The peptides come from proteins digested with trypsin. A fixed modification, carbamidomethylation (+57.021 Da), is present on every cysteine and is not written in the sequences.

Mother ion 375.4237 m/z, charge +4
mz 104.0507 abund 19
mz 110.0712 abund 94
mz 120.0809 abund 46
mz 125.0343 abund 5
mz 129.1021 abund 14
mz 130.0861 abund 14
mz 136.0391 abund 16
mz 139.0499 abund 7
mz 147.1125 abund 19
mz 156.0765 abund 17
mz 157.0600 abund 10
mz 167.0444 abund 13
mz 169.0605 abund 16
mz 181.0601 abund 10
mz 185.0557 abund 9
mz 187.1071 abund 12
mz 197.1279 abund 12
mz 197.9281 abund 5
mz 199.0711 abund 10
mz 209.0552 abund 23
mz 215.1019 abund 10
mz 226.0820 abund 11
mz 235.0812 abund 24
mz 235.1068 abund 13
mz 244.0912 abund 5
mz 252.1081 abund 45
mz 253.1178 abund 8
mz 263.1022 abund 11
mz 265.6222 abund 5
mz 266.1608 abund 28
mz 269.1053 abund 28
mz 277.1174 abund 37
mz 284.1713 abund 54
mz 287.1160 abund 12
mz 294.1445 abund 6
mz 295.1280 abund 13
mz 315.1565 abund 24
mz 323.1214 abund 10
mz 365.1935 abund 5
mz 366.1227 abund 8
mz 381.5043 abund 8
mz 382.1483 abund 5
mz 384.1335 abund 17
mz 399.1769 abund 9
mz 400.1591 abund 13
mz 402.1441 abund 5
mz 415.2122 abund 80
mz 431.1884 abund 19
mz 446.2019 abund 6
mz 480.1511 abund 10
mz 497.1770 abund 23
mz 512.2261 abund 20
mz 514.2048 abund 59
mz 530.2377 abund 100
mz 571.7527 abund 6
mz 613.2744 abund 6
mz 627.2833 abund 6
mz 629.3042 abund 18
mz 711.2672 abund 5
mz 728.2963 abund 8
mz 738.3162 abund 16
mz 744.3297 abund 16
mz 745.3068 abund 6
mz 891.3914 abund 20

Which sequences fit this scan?
NELNHFDVDMHK
Match confidence: confident, 99%
Alternatives: nothing close

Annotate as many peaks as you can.
530.2377: y4
110.0712: immonium H
415.2122: y3
514.2048: internal NHFD
284.1713: y2
120.0809: immonium F
252.1081: internal NH
269.1053: internal MH
266.1608: y2-H2O
315.1565: y5²⁺
891.3914: y7
512.2261: y4-H2O
147.1125: y1
104.0507: immonium M
629.3042: y5
384.1335: internal DMH
738.3162: b6-NH3
744.3297: y6
130.0861: y1-NH3
129.1021: y1-H2O
235.1068: internal FD-CO
400.1591: internal HFD
187.1071: internal DV-CO
226.0820: b2-H2O
263.1022: internal FD
215.1019: internal DV
399.1769: internal NHF
381.5043: y9³⁺
571.7527: y9²⁺
446.2019: y7²⁺
265.6222: y4²⁺
365.1935: internal LNH
244.0912: b2

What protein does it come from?
Uncharacterized protein (SMACR_03939, A0A8S9A350), residues 109 to 120.

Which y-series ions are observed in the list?
y1, y2, y3, y4, y5, y6, y7 and y9.

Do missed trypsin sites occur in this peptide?
No site was missed.

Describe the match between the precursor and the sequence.
The calculated m/z comes out at 375.4240, for an error of -0.9 ppm.